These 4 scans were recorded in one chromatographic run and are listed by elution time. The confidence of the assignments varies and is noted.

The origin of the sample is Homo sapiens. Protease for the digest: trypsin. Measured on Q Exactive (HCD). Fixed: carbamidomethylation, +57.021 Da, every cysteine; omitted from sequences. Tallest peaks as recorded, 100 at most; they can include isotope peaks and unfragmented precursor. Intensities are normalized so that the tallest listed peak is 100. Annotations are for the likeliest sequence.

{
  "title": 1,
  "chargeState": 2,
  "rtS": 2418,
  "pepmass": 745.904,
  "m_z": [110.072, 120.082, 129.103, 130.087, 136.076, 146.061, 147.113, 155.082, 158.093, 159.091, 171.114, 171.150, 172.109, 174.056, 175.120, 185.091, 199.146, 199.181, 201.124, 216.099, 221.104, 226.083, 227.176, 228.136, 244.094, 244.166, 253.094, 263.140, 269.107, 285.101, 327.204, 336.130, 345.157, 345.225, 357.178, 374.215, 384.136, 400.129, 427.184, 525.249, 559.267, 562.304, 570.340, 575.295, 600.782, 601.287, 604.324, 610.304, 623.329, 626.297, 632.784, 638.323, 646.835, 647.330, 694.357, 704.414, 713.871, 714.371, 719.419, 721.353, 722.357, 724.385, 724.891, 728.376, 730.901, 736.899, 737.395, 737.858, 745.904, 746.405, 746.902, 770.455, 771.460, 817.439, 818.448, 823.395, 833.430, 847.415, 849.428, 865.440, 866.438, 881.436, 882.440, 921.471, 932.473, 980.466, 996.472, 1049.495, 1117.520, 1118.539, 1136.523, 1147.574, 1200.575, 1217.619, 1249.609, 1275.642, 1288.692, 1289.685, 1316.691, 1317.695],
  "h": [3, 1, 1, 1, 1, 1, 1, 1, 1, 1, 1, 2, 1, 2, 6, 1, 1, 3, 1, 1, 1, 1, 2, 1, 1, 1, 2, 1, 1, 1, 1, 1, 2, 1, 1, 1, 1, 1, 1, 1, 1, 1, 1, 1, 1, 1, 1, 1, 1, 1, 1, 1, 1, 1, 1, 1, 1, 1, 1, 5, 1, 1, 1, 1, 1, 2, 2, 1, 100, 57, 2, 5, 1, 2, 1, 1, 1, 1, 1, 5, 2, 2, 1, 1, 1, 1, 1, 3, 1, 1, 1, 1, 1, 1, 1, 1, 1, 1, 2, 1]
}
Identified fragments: 175.120 is y1+ +R, 345.225 is y3+ +AV, 570.340 is y5+ +PQ, 770.455 is y7+ +SL, 646.835 is y12++, 199.146 is b2+ +VV, 327.204 is b3+ +Q, 721.353 is b7+, 921.471 is b9+ +SL, 1217.619 is b12+ +PQA, 1316.691 is b13+ +V, 158.093 is y1-NH3+, 1147.574 is y11-NH3+, 1275.642 is y12-NH3+, 638.323 is y12-NH3++, 171.150 is a2+, 1288.692 is a13+, 736.899 is prec-H2O++, 745.904 is prec++, 722.357 is b7+ isotope, 737.395 is prec-H2O++ isotope, 746.405 is prec++ isotope, 746.902 is prec++ 2nd isotope, 771.460 is y7+ isotope, 1289.685 is a13+ isotope, 1317.695 is b13+ isotope
First choice: VVQGSLDSLPQAVR + a sodium ion in place of a proton (+21.982 Da) (site open)
Match probability: 90%

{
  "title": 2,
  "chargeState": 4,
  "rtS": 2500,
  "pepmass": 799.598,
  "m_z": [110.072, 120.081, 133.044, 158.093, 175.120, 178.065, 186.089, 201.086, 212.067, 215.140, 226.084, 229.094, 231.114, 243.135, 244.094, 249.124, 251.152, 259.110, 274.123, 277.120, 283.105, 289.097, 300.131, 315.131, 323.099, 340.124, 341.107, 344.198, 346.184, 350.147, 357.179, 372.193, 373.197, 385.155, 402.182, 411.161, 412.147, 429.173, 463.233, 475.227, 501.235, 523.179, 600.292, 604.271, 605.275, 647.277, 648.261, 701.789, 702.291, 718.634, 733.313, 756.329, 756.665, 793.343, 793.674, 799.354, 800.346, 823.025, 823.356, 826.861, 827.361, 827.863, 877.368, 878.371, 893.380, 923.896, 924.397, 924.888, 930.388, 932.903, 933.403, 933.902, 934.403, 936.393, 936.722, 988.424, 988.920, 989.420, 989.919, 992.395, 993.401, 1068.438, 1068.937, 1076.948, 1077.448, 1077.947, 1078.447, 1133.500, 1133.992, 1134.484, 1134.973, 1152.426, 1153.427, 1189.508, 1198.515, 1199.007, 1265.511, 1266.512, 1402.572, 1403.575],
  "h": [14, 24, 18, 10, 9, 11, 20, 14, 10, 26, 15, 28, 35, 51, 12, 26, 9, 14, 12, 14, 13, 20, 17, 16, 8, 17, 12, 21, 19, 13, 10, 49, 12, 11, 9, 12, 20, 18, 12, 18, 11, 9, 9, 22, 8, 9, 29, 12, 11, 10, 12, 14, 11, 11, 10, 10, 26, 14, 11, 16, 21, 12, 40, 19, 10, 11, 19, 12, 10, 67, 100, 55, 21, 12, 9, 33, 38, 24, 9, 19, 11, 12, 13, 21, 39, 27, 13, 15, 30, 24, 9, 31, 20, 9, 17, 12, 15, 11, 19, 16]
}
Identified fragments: none made
First choice: unassigned

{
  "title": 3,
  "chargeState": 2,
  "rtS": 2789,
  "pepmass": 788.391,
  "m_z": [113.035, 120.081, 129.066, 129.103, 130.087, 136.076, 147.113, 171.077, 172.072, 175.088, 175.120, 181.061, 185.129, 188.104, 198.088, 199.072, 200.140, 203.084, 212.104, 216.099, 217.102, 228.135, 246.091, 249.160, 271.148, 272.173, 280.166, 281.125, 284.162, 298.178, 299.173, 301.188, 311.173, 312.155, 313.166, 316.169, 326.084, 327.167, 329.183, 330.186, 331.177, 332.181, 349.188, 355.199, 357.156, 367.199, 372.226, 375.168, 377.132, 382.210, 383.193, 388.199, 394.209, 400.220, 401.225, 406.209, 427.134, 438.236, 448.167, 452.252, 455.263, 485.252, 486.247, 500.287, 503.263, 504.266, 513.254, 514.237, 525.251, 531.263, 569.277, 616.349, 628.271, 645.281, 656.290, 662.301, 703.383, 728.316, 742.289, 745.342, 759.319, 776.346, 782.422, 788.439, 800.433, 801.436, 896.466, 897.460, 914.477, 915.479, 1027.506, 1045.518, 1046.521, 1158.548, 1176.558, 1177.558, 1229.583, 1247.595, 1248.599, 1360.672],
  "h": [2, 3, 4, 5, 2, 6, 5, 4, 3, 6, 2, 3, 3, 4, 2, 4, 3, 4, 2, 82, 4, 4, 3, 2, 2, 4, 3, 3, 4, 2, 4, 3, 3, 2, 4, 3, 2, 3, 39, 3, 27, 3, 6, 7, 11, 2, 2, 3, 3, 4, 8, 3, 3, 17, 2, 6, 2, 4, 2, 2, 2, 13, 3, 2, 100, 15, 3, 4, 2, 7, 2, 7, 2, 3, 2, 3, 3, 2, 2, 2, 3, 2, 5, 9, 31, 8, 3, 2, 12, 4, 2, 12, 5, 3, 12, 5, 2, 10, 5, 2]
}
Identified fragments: 147.113 is y1+ +K, 349.188 is y2+ +W(+15.99), 406.209 is y3+ +G, 503.263 is y4+ +P, 616.349 is y5+ +L, 703.383 is y6+ +S, 800.433 is y7+ +P, 914.477 is y8+ +N, 1045.518 is y9+ +M, 1176.558 is y10+ +M, 1247.595 is y11+ +A, 1360.672 is y12+ +L, 216.099 is b2+ +TN, 329.183 is b3+ +L, 400.220 is b4+ +A, 531.263 is b5+ +M, 662.301 is b6+ +M, 776.346 is b7+ +N, 129.103 is y1-H2O+, 130.087 is y1-NH3+, 331.177 is y2-H2O+, 388.199 is y3-H2O+, 485.252 is y4-H2O+, 782.422 is y7-H2O+, 896.466 is y8-H2O+, 1027.506 is y9-H2O+, 1158.548 is y10-H2O+, 1229.583 is y11-H2O+, 198.088 is b2-H2O+, 199.072 is b2-NH3+, 311.173 is b3-H2O+, 312.155 is b3-NH3+, 382.210 is b4-H2O+, 383.193 is b4-NH3+, 513.254 is b5-H2O+, 514.237 is b5-NH3+, 645.281 is b6-NH3+, 759.319 is b7-NH3+, 188.104 is a2+, 301.188 is a3+, 372.226 is a4+, 185.129 is int(LA), 200.140 is int(NL-CO), 203.084 is int(AM), 212.104 is int(NP), 228.135 is int(NL), 246.091 is int(MN), 280.166 is int(PSL-H2O), 298.178 is int(PSL), 299.173 is int(NLA), 316.169 is int(LAM), 355.199 is int(SLPG), 357.156 is int(PGW(+15.99)), 377.132 is int(MMN), 448.167 is int(AMMN), 452.252 is int(PSLPG), 217.102 is b2+ isotope, 330.186 is b3+ isotope, 332.181 is y2-H2O+ isotope, 401.225 is b4+ isotope, 504.266 is y4+ isotope, 801.436 is y7+ isotope, 915.479 is y8+ isotope, 1046.521 is y9+ isotope, 1177.558 is y10+ isotope, 1248.599 is y11+ isotope
First choice: TNLAMMNPSLPGW(+15.99)K
Match probability: 90%
Elemental formula: C69H110N18O20S2 | Matched intensity: 85% | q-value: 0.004

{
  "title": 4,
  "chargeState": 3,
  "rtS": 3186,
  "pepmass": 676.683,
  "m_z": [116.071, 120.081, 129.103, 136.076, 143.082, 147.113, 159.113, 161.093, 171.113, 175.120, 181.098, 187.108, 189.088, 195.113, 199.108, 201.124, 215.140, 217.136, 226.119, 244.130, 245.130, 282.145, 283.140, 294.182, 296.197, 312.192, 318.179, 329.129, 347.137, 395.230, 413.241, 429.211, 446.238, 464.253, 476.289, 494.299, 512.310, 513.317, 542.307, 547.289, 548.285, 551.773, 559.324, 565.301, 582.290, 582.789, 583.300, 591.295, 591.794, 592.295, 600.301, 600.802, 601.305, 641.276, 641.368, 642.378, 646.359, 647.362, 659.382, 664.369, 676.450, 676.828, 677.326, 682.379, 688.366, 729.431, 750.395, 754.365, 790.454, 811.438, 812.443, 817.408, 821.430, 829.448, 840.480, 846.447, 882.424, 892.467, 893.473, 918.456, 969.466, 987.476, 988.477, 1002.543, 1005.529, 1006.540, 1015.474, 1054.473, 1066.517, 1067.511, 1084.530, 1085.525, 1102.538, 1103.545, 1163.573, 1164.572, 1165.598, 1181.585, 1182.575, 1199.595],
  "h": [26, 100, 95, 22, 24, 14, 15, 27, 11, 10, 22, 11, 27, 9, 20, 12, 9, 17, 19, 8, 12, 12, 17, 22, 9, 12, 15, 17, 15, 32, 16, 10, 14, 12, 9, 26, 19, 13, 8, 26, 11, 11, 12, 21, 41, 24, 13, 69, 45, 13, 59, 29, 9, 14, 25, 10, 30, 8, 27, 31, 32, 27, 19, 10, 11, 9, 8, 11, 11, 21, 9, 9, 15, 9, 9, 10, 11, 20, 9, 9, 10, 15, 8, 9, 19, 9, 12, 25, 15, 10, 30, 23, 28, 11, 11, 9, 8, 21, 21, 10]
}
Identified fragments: none made
First choice: no confident match